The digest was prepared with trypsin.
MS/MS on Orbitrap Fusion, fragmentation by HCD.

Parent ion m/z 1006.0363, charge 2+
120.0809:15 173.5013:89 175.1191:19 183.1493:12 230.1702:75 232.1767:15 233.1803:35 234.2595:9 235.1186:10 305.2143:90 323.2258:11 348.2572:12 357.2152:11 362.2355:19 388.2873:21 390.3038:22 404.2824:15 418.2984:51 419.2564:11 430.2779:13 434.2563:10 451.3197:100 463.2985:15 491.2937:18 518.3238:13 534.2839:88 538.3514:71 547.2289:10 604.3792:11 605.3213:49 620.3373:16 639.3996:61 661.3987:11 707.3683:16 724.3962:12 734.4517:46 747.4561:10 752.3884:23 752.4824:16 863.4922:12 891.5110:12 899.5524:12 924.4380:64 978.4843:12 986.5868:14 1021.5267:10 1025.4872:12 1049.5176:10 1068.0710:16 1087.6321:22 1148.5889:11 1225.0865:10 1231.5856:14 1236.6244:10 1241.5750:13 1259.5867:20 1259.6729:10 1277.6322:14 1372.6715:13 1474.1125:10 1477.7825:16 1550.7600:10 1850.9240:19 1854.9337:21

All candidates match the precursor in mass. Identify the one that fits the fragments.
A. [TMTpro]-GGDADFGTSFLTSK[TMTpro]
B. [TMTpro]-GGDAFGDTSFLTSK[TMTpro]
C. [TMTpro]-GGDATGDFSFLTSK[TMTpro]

Pick B, [TMTpro]-GGDAFGDTSFLTSK[TMTpro].

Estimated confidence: 99%
Fragment ions:
ion	m/z
imm(F)	120.0809
whole tag	305.2143
b1	362.2355
b2	419.2564
y1	451.3197
b3	534.2839
y2	538.3514
b4	605.3213
y3	639.3996
a5	724.3962
b5	752.3884
y4	752.4824
y5	899.5524
b7	924.4380
y6	986.5868
b8	1025.4872
y7	1087.6321
a10	1231.5856
b10-H2O	1241.5750
b10	1259.5867
y9	1259.6729
b11	1372.6715
y11	1477.7825